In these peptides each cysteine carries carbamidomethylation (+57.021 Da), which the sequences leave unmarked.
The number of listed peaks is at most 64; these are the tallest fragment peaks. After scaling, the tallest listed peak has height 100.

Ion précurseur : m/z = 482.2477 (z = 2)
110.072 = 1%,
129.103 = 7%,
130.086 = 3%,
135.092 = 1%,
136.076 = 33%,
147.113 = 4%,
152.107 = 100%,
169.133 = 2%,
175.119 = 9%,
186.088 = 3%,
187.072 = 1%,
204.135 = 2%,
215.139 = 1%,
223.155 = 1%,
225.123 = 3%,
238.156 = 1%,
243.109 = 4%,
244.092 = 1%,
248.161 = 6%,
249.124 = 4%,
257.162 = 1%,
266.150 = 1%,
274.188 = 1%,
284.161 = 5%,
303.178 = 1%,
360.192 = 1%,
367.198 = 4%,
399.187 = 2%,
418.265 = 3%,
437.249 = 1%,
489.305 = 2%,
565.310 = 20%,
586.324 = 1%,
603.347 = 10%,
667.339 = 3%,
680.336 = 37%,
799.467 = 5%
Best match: SK(+68.03)DGAYVR (99%)
Theoretical neutral mass: 962.4821 Da
Explained intensity: 39%
Bonds covered: 5 of 7
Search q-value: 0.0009
From protein: Pyruvate dehydrogenase E1 component (aceE, P0AFG9)
Protein's organism: Escherichia coli
Residues the ladder does not order: S1-K2, G4-A5
Peaks accounted for: 175.119 (y1), 274.188 (y2), 437.249 (y3), 565.310 (y5), 680.336 (y6), 284.161 (b2), 399.187 (b3), 257.162 (y2-NH3), 266.150 (b2-H2O), 244.092 (internal DGA), 136.076 (immonium Y)

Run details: The sample was obtained from Escherichia coli. Protease for the digest: trypsin. The instrument was Q Exactive, and the fragmentation method was HCD.